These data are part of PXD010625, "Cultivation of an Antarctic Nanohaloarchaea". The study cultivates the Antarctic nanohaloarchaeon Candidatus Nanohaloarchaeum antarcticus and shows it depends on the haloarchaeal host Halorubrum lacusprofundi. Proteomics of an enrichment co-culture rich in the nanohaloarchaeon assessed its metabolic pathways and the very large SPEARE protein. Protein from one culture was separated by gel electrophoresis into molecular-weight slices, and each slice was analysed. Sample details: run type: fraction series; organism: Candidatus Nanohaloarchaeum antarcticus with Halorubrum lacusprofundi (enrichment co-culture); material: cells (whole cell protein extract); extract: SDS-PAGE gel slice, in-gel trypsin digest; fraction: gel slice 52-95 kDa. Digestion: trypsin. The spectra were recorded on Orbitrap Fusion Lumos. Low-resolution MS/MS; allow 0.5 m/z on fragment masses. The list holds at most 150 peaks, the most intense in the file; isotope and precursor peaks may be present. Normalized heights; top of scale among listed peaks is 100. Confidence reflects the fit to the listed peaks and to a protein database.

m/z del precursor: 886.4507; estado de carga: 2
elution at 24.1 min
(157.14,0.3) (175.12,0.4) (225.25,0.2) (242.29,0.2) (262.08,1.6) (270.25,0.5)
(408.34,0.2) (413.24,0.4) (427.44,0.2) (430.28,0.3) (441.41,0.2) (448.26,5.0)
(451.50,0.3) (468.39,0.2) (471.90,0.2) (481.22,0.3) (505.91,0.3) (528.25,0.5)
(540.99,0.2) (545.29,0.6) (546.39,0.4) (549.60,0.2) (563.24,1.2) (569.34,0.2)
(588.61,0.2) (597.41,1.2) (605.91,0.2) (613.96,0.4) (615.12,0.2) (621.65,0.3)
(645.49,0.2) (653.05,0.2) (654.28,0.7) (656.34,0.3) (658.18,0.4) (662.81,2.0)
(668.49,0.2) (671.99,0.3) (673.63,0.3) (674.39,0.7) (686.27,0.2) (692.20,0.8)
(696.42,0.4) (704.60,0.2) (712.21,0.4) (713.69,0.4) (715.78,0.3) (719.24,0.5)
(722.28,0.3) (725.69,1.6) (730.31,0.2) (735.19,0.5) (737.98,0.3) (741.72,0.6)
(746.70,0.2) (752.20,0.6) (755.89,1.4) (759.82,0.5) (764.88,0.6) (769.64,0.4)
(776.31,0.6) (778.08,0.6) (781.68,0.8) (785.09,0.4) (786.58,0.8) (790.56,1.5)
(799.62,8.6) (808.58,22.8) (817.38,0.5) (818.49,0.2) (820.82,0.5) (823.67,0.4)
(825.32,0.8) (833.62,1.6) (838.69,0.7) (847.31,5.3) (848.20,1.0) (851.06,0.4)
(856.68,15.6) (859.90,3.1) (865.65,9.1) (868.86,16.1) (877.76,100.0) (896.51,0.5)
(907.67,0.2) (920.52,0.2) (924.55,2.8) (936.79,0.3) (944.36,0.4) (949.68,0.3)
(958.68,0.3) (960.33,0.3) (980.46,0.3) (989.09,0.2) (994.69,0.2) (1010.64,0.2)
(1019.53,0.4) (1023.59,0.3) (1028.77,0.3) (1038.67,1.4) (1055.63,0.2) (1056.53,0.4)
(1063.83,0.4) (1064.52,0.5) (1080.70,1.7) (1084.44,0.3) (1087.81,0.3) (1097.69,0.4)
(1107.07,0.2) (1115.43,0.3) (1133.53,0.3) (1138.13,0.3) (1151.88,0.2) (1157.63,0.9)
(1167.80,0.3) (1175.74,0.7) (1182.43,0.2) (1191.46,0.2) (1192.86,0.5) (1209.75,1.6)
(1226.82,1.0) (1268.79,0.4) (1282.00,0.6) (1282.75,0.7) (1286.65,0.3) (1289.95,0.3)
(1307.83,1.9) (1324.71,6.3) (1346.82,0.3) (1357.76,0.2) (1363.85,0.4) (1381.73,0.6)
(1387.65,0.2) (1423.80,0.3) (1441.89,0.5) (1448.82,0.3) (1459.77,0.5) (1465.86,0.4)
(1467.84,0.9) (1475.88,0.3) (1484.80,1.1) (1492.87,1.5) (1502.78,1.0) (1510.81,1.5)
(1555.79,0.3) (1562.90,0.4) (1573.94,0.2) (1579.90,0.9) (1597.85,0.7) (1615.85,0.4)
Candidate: RIPTEVVEREDGESR
How sure: 0.99
Molecular formula: C72H122N24O28
Calculated mass: 1770.8860 Da
Mass error: +0.5 ppm
Backbone bonds with an ion: 3 of 14
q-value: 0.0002
Observed mass: 1770.887 Da
Order taken from the database: I2-E8, R9-D11, G12-R15
Ion assignments:
448.26 → y4
662.81 → b11++
799.62 → b14++ or y14-H2O++
808.58 → y14++
877.76 → prec-H2O++
924.55 → b8
1324.71 → b11